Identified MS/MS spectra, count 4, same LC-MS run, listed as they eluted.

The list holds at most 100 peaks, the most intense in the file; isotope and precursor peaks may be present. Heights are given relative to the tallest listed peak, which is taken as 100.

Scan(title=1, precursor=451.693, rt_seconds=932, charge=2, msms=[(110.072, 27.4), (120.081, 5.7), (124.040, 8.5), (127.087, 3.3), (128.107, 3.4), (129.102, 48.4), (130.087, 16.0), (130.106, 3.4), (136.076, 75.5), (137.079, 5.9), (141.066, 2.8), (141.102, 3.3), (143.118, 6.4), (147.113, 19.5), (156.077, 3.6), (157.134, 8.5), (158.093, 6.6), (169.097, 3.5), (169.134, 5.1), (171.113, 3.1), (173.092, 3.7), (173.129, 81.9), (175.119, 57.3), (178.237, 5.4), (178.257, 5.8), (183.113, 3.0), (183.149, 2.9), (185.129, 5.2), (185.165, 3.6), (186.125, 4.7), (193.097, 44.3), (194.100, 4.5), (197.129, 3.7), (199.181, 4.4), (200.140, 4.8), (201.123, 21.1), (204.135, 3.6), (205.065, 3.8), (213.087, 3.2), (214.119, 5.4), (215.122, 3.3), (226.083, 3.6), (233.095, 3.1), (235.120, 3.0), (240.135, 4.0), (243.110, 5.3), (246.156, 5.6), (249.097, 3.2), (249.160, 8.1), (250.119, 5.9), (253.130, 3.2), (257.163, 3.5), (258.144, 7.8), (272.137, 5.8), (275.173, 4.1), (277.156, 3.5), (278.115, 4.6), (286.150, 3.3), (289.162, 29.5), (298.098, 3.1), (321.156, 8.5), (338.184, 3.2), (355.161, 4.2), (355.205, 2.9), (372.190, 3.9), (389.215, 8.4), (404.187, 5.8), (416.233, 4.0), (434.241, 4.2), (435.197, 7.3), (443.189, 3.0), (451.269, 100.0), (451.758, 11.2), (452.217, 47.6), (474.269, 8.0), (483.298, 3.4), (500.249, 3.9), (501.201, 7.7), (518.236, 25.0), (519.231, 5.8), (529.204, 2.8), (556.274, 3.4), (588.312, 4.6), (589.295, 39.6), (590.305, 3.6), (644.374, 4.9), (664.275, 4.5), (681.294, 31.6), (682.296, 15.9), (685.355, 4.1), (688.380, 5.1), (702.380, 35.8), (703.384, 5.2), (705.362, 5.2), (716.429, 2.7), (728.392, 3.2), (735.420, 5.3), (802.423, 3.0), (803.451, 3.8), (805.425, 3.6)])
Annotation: immonium Y = 136.076, immonium Y iso1 = 137.079, y1-NH3 = 158.093, y1 = 175.119, a2 = 193.097, a2 iso1 = 194.100, y2-NH3 = 272.137, y2 = 289.162, y3 = 404.187, y4-NH3 = 501.201, y4 = 518.236, y5-NH3 = 664.275, y5 = 681.294, y5 iso1 = 682.296
Best candidate: GYYNDNR as its M+1 isotope
Confidence: very strong
Residues whose order the peaks leave open: G1-Y2

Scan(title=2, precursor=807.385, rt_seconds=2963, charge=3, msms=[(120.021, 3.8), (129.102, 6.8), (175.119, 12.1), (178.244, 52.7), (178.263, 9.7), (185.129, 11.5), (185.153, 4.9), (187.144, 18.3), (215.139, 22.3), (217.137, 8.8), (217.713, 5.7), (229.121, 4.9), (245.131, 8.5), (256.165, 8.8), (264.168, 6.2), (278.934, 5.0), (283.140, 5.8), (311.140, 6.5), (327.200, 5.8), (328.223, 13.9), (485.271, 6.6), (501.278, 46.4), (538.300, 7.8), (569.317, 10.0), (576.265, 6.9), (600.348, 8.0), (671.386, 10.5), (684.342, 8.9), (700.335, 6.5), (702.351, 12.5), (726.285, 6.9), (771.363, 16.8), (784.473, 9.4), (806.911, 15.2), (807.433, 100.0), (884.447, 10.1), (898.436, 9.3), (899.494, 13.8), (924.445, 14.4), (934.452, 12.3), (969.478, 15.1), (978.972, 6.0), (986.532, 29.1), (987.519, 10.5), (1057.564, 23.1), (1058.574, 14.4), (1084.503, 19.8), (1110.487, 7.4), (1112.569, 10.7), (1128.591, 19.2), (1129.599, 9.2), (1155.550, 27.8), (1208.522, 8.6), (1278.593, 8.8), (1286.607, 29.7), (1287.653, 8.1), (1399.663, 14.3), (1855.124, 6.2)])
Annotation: y1-H2O = 129.102, b4²⁺ = 229.121, y5 = 576.265, b8 = 771.363, b9 = 884.447, y9 = 934.452, b11 = 1112.569, y11 = 1208.522
Best candidate: KQAEAGADIIDVNC[+57.0215]GTSIGEENK as its M+1 isotope
Confidence: strong
Source protein: 5-methyltetrahydrofolate--homocysteine S-methyltransferase (Moth_2115, Q2RGN2)
Residues whose order the peaks leave open: K1-E4, A5-D8, I10-D11, N13-C14, G15-I18, G19-K23

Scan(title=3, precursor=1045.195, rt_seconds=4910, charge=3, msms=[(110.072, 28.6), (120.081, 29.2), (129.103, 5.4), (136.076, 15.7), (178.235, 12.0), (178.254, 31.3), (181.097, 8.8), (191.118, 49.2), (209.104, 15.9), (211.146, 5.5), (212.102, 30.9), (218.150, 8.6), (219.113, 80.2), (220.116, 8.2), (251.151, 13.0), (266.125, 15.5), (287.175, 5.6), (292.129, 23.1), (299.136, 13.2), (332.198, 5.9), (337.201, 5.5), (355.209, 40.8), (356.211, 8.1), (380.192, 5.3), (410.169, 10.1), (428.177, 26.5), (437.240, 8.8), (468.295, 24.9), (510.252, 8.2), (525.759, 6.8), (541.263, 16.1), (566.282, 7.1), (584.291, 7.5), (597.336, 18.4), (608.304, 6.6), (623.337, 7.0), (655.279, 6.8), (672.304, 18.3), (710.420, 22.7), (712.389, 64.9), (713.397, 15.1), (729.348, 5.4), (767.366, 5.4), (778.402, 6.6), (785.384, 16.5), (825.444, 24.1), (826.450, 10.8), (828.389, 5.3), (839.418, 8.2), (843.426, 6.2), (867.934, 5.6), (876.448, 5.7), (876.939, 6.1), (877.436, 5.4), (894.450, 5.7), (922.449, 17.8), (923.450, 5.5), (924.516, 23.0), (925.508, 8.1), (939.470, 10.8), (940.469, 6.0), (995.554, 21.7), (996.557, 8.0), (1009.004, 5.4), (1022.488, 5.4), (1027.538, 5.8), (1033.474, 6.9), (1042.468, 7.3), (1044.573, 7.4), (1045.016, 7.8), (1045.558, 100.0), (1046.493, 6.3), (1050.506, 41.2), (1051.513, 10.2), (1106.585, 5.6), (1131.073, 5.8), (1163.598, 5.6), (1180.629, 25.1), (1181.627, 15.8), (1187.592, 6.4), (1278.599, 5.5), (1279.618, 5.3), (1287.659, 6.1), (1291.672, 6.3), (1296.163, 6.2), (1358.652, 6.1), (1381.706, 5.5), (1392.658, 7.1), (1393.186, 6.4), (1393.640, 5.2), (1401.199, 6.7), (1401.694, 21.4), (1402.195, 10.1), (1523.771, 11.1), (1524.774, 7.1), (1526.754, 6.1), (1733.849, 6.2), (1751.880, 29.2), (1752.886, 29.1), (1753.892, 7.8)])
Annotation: immonium H = 110.072, immonium F = 120.081, y1-H2O = 129.103, a2 = 191.118, internal-HA = 209.104, internal-LP = 211.146, internal-PN = 212.102, y2 = 218.150, b2 = 219.113, b2 iso1 = 220.116, internal-IH = 251.151, internal-HQ = 266.125, internal-PNS = 299.136, b3 = 332.198, y3-H2O = 337.201, y3 = 355.209, y3 iso1 = 356.211, internal-EIH = 380.192, internal-PNSE = 428.177, y4 = 468.295, internal-MIHQ = 510.252, internal-PNSEI = 541.263, y5 = 597.336, internal-PNSEIM = 672.304, y6 = 710.420, y7 = 825.444, y7 iso1 = 826.450, y17-NH3²⁺ = 867.934, y17²⁺ = 876.448, y8 = 924.516, y9 = 995.554, y9 iso1 = 996.557, y19²⁺ = 1009.004, y10-NH3 = 1106.585, y21²⁺ = 1131.073, y11-NH3 = 1163.598, y11 = 1180.629, y11 iso1 = 1181.627, y22²⁺ = 1187.592, y12-NH3 = 1291.672, b12 = 1381.706, y26-NH3²⁺ = 1392.658, y26²⁺ = 1401.199, y26²⁺ iso1 = 1401.694, y26²⁺ iso2 = 1402.195, y15 = 1523.771, y15 iso1 = 1524.774, y17-H2O = 1733.849, y17 = 1751.880, y17 iso1 = 1752.886, y17 iso2 = 1753.892
Best candidate: FALPNSEIMIHQPMGGTQGQAVDIEIHAK as its M+1 isotope
Confidence: very strong
Residues whose order the peaks leave open: F1-A2, P4-E7, M9-I10, H11-Q12, P13-M14, G15-Q18, G19-Q20, A28-K29

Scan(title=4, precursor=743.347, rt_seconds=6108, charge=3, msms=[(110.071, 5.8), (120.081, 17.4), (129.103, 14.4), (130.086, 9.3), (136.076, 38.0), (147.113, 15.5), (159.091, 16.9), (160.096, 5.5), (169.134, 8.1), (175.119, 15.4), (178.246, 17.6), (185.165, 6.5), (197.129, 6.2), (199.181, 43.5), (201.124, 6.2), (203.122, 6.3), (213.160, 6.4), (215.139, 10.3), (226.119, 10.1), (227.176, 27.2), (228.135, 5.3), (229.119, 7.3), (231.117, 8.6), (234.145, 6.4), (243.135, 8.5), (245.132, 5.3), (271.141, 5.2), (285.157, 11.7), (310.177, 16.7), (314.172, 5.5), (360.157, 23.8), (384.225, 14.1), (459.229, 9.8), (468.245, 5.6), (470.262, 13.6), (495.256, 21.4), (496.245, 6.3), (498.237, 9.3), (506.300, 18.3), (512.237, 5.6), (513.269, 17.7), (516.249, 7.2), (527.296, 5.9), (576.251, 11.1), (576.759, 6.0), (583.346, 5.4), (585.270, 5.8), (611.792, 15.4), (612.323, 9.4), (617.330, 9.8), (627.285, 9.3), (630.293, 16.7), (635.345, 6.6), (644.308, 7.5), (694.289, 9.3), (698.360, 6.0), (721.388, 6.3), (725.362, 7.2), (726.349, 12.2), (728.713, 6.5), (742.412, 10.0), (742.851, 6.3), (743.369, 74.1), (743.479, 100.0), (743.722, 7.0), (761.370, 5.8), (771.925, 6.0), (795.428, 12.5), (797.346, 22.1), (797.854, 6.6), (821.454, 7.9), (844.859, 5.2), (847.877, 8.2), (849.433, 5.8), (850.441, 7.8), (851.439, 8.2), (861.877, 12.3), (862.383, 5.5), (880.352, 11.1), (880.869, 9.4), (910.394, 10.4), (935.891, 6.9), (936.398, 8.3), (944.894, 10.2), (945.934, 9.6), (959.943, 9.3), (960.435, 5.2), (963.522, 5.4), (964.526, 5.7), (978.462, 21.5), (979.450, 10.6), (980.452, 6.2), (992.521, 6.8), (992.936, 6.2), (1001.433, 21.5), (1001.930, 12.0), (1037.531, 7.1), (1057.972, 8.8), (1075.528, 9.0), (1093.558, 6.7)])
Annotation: y1-H2O = 129.103, y1-NH3 = 130.086, immonium Y = 136.076, y1 = 147.113, immonium W = 159.091, immonium W iso1 = 160.096, a2 = 199.181, b2 = 227.176, internal-GNV = 271.141, y2 = 310.177, internal-LEA = 314.172, y4 = 506.300, y5-H2O = 617.330, y5 = 635.345, y14²⁺ = 844.859, y16-H2O²⁺ = 935.891, y16-H2O²⁺ iso1 = 936.398, y16²⁺ = 944.894, y8 = 978.462, y17-NH3²⁺ = 992.936, y17²⁺ = 1001.433, y17²⁺ iso1 = 1001.930, y18²⁺ = 1057.972
Best candidate: LLLEAWDTGNVPMDEPVYK plus a calcium ion in place of two protons (+37.947 Da), site not determined
Confidence: strong

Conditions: Species: Moorella thermoacetica ATCC 39073. Sample conditions: strain: ATCC 39073. The sample was digested using trypsin. Setup: Orbitrap Fusion Lumos, HCD.